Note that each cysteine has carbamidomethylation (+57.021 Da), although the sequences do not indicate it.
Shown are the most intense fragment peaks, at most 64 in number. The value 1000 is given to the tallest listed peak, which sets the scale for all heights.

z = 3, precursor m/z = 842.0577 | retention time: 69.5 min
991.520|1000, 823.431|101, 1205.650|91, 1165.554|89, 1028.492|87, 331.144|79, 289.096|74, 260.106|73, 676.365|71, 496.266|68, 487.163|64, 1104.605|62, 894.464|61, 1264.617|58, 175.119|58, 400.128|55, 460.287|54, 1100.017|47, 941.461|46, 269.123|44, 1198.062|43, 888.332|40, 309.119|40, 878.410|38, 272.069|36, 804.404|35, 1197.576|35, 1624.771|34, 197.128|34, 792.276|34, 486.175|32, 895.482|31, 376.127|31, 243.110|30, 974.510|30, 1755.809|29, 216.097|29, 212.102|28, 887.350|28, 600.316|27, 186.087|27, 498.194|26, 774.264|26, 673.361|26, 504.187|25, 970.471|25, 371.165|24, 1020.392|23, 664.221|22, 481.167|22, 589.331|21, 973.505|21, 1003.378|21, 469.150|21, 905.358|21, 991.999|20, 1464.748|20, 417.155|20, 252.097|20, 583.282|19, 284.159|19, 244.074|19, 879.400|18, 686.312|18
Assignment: QCQSCQLDNGQTIPAFSEATLR
ID confidence: 0.99
PTMs: only the fixed ones
Monoisotopic mass: 2523.1482 Da
Error: +1.2 ppm
Bond coverage: 16 of 21
Taxon: Dreissena polymorpha
Neutral mass: 2523.151 Da
Fragment ions: 175.119 -> y1 | 186.087 -> internal GQ | 216.097 -> internal QS | 272.069 -> b2-NH3 | 289.096 -> b2 | 376.127 -> internal CQS | 400.128 -> b3-NH3 | 417.155 -> b3 | 460.287 -> y4 | 486.175 -> b4-H2O | 487.163 -> b4-NH3 | 496.266 -> y9++ | 504.187 -> b4 | 589.331 -> y5 | 664.221 -> b5 | 676.365 -> y6 | 774.264 -> b6-H2O | 792.276 -> b6 | 823.431 -> y7 | 887.350 -> b7-H2O | 888.332 -> b7-NH3 | 894.464 -> y8 | 905.358 -> b7 | 973.505 -> y9-H2O | 991.520 -> y9 | 1020.392 -> b8 | 1104.605 -> y10 | 1205.650 -> y11

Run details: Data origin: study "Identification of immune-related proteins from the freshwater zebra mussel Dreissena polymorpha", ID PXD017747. This sample is of Dreissena polymorpha origin. Proteins were subjected to digestion with trypsin. The spectra were recorded on Q Exactive HF.